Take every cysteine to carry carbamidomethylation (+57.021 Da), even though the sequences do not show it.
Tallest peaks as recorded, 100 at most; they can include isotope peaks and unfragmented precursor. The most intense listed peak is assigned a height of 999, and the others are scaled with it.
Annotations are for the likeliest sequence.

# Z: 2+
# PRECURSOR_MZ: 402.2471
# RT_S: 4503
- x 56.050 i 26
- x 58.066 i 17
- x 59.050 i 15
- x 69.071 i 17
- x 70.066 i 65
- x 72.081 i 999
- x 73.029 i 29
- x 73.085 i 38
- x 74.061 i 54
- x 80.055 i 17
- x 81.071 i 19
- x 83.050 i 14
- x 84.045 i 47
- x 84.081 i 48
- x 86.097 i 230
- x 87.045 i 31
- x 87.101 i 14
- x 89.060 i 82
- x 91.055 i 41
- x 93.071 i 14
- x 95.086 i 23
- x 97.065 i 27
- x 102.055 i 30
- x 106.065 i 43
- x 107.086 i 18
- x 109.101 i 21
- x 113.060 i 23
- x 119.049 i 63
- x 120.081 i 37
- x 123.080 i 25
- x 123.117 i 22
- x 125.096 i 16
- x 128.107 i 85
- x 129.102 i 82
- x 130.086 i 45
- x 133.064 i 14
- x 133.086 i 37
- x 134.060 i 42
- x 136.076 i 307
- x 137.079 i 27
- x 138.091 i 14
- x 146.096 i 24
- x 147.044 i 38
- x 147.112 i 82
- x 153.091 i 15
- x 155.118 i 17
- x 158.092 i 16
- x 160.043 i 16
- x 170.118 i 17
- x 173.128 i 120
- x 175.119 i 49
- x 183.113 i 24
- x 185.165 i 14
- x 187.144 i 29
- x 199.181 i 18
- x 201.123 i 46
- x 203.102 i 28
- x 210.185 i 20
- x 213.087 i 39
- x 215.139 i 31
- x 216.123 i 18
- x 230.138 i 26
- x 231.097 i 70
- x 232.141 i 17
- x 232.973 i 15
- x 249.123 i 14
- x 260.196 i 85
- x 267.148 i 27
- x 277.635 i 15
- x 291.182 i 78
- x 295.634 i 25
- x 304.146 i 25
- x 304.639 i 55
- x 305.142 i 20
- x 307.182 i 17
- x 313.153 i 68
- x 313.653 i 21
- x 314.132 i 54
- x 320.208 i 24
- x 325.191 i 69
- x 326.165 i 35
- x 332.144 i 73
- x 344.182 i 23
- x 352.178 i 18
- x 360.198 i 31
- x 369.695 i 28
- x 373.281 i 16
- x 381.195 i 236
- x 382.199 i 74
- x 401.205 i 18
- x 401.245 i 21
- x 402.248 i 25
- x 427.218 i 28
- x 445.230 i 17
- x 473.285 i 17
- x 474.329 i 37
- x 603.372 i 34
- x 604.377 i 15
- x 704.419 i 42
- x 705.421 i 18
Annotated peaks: y(1) +K 147.112, y(2) +L 260.196, y(3) +L 373.281, y(4) +T 474.329, y(5) +E 603.372, y(6) +T 704.419, b(2) +VT 201.123, y(1)-H2O 129.102, y(1)-NH3 130.086, b(2)-H2O 183.113, a(2) 173.128, parent++ 402.248, int. TET-H2O 314.132, int. TET 332.144, int. ETL 344.182, int. TETL 445.230, immonium V 72.081, immonium T 74.061, immonium E-H2O 84.045, immonium K-NH3 84.081, immonium L/I 86.097, immonium E 102.055, immonium V isotope 73.085, immonium L/I isotope 87.101, y(5) isotope 604.377, y(6) isotope 705.421
Proposed sequence: VTETLLK - near certain
Molecular formula: C36H66N8O12 | Explained intensity: 46% | Bond coverage: 6 of 6 | Species: Mycolicibacterium smegmatis | Observed mass: 802.480 Da

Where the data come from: Material from Mycolicibacterium smegmatis MC2 155 was analysed. Experimental condition: strain: MC2155; treatment: anti-FLAG co-immunoprecipitation. The protease used was trypsin. Instrument used: Q Exactive.